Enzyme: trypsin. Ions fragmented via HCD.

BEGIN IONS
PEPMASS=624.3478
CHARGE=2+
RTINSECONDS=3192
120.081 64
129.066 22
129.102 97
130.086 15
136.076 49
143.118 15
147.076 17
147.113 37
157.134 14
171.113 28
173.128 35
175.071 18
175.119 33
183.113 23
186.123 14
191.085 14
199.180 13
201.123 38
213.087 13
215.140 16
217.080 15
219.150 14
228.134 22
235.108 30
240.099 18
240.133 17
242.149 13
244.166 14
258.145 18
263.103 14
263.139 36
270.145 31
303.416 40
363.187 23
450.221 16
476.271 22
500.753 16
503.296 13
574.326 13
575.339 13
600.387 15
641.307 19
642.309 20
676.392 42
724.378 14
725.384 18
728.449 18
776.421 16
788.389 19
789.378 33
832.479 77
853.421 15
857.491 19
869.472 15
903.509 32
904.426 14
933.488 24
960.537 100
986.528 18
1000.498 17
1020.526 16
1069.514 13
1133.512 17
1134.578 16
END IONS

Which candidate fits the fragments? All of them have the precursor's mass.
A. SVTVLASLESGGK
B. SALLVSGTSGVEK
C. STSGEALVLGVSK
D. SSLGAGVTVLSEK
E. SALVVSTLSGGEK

Candidate D. Per candidate, the matched b and y ions number 2 for A, 1 for B, 1 for C, 9 for D and 1 for E.

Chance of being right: 99%
Peak labels: 147.11 y1, 363.19 y3, 476.27 y4, 575.34 y5, 676.39 y6, 832.48 y8, 903.51 y9, 960.54 y10, 175.07 b2, 129.10 y1-H2O, 130.09 y1-NH3, 258.15 y2-H2O, 270.15 b3-H2O, 147.08 a2, 228.13 internal AGV, 242.15 internal LGA